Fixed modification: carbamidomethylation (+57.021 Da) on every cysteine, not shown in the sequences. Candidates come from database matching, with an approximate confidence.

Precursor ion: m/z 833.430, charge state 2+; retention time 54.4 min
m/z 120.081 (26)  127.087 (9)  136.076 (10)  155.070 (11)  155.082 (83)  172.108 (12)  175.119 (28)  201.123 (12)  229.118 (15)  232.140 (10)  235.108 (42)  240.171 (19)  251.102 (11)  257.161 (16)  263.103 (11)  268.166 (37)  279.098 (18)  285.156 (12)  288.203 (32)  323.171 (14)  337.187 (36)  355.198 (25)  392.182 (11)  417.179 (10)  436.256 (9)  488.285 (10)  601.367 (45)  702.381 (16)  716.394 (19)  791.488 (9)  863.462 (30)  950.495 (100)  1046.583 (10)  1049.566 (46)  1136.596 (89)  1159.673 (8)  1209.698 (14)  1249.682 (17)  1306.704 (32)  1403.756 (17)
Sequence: DFPGLSVSFDLAELR
ID confidence: confident
Modifications: none; Chemical formula: C76H116N18O24; Intensity explained: 77%; Cleavages seen: 12 of 14; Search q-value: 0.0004; Precursor neutral mass: 1664.845 Da; Order not fixed by the main ion series: D1-F2, A12-E13
Fragment ions:
ion	m/z
Imm-F	120.081
PG-CO internal	127.087
PG internal	155.082
y1	175.119
LS internal	201.123
DL internal	229.118
a2	235.108
b2	263.103
PGL internal	268.166
y2	288.203
PGLS internal	355.198
b4	417.179
y4	488.285
y5	601.367
y13++	702.381
y6	716.394
y7	863.462
y8	950.495
y9	1049.566
y10	1136.596
y11	1249.682
y12	1306.704
y13	1403.756

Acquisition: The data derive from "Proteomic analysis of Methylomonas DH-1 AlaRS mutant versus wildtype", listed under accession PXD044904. The sample originates from Methylomonas sp. The study asks why a single-point mutation (L219M) in alanyl-tRNA synthetase raises lactate tolerance in the methanotroph Methylomonas sp. DH-1. Whole-cell proteomes of strains carrying wild-type AlaRS or AlaRS L219M were compared under normal growth and lactate stress. Protein cleavage by trypsin. The instrument was Q Exactive Plus, and the fragmentation method was HCD.